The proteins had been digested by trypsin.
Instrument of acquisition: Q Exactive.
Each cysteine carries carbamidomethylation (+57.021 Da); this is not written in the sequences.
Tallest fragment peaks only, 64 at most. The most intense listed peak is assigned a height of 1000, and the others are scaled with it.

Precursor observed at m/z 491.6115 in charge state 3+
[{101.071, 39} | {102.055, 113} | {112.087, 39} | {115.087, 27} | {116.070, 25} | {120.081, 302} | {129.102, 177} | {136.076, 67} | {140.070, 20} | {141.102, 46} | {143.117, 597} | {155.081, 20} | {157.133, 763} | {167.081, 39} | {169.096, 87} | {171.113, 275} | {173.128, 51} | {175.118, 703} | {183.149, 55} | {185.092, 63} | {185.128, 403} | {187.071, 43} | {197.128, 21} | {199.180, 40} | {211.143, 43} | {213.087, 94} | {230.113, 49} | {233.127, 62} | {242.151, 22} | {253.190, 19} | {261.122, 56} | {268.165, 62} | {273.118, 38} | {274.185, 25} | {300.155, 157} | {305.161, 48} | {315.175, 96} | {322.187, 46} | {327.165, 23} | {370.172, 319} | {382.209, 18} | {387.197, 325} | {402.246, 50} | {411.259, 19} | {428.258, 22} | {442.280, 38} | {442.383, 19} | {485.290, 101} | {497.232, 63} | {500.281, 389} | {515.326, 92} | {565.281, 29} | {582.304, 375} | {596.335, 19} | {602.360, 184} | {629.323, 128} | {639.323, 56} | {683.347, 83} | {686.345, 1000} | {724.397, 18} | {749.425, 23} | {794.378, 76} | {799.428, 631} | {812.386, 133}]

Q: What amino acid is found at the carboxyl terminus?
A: Arginine, i.e. R.

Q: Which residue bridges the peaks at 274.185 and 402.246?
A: For a gap of 128.061, the match is glutamine (Q), with residue mass 128.059.

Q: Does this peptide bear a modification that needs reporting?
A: The answer is no.

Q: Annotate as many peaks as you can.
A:
y1	175.118
y2	274.185
y3	402.246
y4	515.326
y5	602.360
y6	749.425
b7	724.397
b2-17	211.143
imm(Q)	101.071
imm(R-17)	112.087
imm(F)	120.081

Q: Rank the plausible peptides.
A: KVPAVNDFSLQVR (0.99)
Probably mixed in: ALLGEIPDR (2+), giving b2 185.128, y3 387.197, y4 500.281, y5 629.323, y6 686.345, y7 799.428